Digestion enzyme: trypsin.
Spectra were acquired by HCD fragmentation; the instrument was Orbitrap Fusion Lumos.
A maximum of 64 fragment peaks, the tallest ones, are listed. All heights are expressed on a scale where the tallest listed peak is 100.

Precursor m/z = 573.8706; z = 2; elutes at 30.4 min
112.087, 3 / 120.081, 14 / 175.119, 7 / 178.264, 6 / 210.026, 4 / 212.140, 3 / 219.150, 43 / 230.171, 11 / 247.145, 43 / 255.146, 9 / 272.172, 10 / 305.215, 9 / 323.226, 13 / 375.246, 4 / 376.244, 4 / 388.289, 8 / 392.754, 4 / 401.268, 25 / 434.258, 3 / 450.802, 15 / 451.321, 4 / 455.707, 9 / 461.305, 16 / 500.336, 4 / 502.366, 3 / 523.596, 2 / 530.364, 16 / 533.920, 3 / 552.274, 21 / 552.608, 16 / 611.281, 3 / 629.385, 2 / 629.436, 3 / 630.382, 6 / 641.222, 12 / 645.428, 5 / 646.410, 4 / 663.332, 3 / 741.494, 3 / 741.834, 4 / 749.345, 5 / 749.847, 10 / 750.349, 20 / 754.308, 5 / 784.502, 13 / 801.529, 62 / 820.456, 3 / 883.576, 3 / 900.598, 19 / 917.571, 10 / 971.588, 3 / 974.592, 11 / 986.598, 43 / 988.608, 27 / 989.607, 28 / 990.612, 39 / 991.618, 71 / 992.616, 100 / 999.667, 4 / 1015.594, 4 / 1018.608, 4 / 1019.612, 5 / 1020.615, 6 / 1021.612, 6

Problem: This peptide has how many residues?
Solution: Residue count: 7.

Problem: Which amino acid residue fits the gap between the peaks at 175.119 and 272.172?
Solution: For a gap of 97.053, the match is proline (P), with residue mass 97.053.

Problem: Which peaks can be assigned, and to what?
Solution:
y1 175.119
y2 272.172
y4 801.529
y4^2+ 401.268
y5 900.598
y5^2+ 450.802
y6 999.667
y6^2+ 500.336
b2 247.145
y2-17 255.146
y4-17 784.502
y4-17^2+ 392.754
y5-17 883.576
a2 219.150
internal-VPK[+304.2071] 629.436
Imm-R-17 112.087
Imm-F 120.081
cleaved tag 305.215

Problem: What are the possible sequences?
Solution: FVVPK[+304.2071]PR
Confidence: 95%